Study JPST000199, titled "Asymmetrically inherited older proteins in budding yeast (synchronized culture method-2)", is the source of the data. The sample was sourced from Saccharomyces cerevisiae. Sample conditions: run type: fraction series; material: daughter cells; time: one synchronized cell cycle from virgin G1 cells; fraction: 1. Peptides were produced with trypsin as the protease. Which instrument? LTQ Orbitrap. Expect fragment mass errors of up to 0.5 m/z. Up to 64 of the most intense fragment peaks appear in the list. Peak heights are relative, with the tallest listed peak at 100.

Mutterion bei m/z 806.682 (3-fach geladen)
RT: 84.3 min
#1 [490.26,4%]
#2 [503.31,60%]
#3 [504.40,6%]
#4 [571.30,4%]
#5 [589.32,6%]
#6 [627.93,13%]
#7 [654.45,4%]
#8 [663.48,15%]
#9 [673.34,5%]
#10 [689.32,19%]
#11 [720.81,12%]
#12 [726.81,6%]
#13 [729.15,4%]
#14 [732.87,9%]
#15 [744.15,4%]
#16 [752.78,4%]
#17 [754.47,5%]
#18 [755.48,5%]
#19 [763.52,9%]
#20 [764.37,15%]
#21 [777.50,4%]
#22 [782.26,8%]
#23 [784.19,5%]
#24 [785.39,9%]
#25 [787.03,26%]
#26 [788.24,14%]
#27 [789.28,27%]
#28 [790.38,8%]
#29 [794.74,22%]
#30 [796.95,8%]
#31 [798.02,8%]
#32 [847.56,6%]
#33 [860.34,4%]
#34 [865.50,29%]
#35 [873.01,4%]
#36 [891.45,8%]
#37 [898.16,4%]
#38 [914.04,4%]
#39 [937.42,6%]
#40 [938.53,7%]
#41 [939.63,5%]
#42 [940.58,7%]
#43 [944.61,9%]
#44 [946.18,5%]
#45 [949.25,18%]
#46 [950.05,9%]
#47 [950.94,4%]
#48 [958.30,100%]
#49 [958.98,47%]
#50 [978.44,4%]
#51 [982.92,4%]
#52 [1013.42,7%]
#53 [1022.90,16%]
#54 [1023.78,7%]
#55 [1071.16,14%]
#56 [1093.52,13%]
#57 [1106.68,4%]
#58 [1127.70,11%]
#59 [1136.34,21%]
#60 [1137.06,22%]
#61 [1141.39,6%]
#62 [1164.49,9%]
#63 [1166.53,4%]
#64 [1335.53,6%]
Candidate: AEDGHDSMAVQIADSSDWPQMK
Estimated confidence: 99%
Theoretical neutral mass: 2417.0264 Da
Matched intensity: 48%
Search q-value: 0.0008
Source protein: Diphosphomevalonate decarboxylase (MVD1, P32377)
Location: 172-193
Organism: Saccharomyces cerevisiae
Assigned peaks: y4 at 503.31; y4 isotope at 504.40; b11++ at 571.30; b12++ at 627.93; b13++ at 663.48; y5 at 689.32; b14++ at 720.81; y13++ at 752.78; b15++ at 764.37; b17++ at 865.50; y7 at 891.45; b18++ at 958.30; y8 at 978.44; b10 at 1013.42; b20++ at 1071.16; y9 at 1093.52; b21-H2O++ at 1127.70; b21++ at 1136.34; b11 at 1141.39; y10 at 1164.49